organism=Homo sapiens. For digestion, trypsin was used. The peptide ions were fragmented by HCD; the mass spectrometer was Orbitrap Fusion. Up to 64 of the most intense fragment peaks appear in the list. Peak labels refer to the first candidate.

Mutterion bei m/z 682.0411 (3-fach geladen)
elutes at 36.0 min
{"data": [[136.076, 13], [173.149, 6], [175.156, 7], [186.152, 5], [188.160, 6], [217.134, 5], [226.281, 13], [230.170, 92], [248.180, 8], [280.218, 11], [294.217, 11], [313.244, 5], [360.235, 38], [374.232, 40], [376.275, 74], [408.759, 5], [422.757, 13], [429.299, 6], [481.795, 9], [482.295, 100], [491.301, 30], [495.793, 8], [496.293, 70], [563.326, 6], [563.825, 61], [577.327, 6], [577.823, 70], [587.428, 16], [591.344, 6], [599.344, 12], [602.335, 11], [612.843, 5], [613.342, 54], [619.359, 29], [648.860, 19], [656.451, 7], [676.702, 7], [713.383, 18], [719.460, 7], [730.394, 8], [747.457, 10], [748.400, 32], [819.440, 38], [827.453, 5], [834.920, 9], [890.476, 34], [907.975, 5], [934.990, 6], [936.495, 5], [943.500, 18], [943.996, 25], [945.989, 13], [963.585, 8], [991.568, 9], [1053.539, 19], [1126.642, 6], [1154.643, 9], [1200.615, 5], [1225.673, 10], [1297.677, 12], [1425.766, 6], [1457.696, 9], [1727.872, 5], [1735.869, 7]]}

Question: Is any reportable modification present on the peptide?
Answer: Yes, modified as follows: a TMT 6/10/11-plex tag on the N-terminus, a TMT 6/10/11-plex tag on K1, carbamidomethylation on C2 and a TMT 6/10/11-plex tag on K11.

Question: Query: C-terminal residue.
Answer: Lysine (K)

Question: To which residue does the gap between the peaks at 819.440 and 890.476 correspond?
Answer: The gap equals 71.036 and corresponds to alanine (A), which has a residue mass of 71.037.

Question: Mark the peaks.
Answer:
y1 +K[TMT6plex]: 376.275
y2 +D: 491.301
y3 +Q: 619.359
y4 +E: 748.400
y5 +A: 819.440
y6 +A: 890.476
y7 +Y: 1053.539
y8 +F: 1200.615
y10 +C[Carbamidomethyl]P: 1457.696
b1 +[TMT6plex]-K[TMT6plex]: 587.428
b1^2+: 294.217
b2 +C[Carbamidomethyl]: 747.457
b2^2+: 374.232
b3^2+ +P: 422.757
b4 +F: 991.568
b4^2+: 496.293
b5 +Y: 1154.643
b5^2+: 577.823
b6 +A: 1225.673
b6^2+: 613.342
b7^2+ +A: 648.860
b8 +E: 1425.766
b8^2+: 713.383
b10^2+ +QD: 834.920
y3-NH3: 602.335
y4-H2O: 730.394
a2: 719.460
a4: 963.585
a5: 1126.642
imm Y: 136.076
whole tag: 230.170

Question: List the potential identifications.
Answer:
* [TMT6plex]-K[TMT6plex]C[Carbamidomethyl]PFYAAEQDK[TMT6plex], probability 0.99